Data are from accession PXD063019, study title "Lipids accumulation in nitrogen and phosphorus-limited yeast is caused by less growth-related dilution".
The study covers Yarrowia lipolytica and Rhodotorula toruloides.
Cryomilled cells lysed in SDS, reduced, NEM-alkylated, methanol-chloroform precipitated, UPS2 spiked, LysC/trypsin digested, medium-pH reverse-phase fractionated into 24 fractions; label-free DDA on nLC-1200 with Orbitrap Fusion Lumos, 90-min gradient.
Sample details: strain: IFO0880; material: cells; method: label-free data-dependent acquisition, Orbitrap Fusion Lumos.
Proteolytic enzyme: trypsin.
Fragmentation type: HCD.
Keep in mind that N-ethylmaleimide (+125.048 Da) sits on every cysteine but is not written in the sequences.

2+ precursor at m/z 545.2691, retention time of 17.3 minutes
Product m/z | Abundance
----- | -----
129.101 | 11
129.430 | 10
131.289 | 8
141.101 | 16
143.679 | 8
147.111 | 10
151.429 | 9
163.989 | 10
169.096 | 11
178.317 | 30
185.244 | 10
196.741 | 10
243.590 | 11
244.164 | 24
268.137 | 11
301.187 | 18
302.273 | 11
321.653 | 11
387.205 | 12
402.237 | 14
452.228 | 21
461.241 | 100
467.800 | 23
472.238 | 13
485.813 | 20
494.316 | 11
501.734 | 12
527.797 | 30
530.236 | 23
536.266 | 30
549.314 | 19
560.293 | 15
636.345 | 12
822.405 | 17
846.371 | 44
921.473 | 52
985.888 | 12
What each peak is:
129.101,y1-H2O
147.111,y1
244.164,y2
268.137,b2
301.187,y3
402.237,y4
472.238,y5-NH3
530.236,b4
536.266,precursor-H2O²⁺
822.405,y8
846.371,b8
Putative IDs:
- (-17.03)-QRFDASTGPK [high]
PTMs: cyclisation to pyroglutamate on the N-terminus | Elemental formula: C47H72N14O16 | Monoisotopic mass: 1088.5251 Da | Share of listed intensity explained: 30% | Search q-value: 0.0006 | From protein: BY PROTMAP: gi|472582990|gb|EMS20652.1| nuclear polyadenylated RNA-binding protein Nab2 [Rhodosporidium toruloides NP11] gi|647396675|emb|CDR39114.1| RHTO0S04e01596g1_1 [Rhodosporidium toruloides] (FGENESH: predicted gene_9.295, A0A0K3CJE7) | Protein positions: 154-163 | Organism: Rhodotorula toruloides | Neutral mass: 1088.524 Da